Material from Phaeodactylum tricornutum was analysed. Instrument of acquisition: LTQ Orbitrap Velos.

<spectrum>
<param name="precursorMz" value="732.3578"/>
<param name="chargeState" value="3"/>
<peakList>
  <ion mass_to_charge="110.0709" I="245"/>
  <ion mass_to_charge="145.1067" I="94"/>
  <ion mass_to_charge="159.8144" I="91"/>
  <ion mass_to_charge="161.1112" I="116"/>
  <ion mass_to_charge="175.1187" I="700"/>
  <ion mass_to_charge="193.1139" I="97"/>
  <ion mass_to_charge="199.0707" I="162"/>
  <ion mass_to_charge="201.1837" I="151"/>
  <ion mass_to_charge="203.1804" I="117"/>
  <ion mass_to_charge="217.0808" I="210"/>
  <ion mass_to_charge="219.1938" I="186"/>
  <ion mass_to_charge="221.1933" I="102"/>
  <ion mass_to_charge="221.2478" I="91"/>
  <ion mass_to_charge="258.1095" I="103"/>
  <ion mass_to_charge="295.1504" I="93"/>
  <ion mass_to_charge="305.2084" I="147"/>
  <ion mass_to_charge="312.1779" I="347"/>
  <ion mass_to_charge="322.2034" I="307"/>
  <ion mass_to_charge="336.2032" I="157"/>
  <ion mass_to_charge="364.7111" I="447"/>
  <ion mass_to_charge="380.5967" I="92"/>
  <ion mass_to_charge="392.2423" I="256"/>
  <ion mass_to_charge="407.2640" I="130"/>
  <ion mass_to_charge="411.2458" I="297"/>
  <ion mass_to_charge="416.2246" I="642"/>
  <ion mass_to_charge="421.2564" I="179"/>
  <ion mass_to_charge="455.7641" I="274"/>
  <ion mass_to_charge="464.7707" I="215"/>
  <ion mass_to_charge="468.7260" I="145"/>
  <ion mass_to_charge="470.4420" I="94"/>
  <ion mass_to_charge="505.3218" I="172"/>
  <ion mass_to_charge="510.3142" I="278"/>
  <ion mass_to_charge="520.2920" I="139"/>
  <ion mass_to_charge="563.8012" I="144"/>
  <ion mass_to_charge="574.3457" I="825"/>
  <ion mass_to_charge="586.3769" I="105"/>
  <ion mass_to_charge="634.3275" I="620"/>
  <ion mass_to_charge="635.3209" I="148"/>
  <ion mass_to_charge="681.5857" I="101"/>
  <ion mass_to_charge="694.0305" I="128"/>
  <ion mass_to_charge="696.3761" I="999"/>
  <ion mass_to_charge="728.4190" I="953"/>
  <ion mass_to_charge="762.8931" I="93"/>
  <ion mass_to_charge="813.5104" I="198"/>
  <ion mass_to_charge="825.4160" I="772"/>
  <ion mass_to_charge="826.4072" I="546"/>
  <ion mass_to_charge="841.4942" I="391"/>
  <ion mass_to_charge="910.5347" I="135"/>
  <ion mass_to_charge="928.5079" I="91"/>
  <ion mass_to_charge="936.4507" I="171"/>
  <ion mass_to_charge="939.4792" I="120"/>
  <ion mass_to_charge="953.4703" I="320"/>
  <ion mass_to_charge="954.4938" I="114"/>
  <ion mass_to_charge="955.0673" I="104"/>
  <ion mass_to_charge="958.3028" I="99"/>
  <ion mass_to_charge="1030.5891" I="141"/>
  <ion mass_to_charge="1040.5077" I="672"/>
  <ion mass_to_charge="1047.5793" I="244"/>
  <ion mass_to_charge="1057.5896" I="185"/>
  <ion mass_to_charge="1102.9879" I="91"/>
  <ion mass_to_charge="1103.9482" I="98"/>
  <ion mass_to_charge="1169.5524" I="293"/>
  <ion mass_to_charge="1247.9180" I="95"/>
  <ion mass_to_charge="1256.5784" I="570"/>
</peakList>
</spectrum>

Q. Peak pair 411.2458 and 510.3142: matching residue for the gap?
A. The residue matching the gap of 99.0684 is valine (V), residue mass 99.0684.

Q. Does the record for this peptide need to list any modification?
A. Yes. The peptide carries the following: an iTRAQ 8-plex tag on the N-terminus and phosphorylation on S3.

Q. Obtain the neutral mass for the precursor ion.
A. With 1.00728 as the proton mass, (m/z − 1.00728) × 3 = 2194.052 Da.

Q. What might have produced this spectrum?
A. (itraq8)-SLS(ph)PGLSESQEGEVVHR
Probability: 0.99

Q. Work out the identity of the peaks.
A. 110.0709 -> imm H; 175.1187 -> y1; 199.0707 -> int. SE-H2O; 217.0808 -> int. SE; 258.1095 -> int. QE; 295.1504 -> y2-NH3; 305.2084 -> whole tag; 312.1779 -> y2; 336.2032 -> int. VVH; 392.2423 -> b1; 411.2458 -> y3; 468.7260 -> y8-NH3^2; 505.3218 -> b2; 510.3142 -> y4; 574.3457 -> b3-H3PO4; 696.3761 -> y6; 728.4190 -> b5-H3PO4; 825.4160 -> y7; 826.4072 -> b5; 841.4942 -> b6-H3PO4; 936.4507 -> y8-NH3; 939.4792 -> b6; 953.4703 -> y8; 1040.5077 -> y9; 1057.5896 -> b8-H3PO4; 1169.5524 -> y10; 1256.5784 -> y11

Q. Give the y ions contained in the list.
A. y1, y2, y3, y4, y6, y7, y8, y9, y10 and y11.

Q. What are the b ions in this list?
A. b1, b2, b5 and b6.

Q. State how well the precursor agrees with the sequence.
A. Calc. m/z 732.3597, error -2.7 ppm.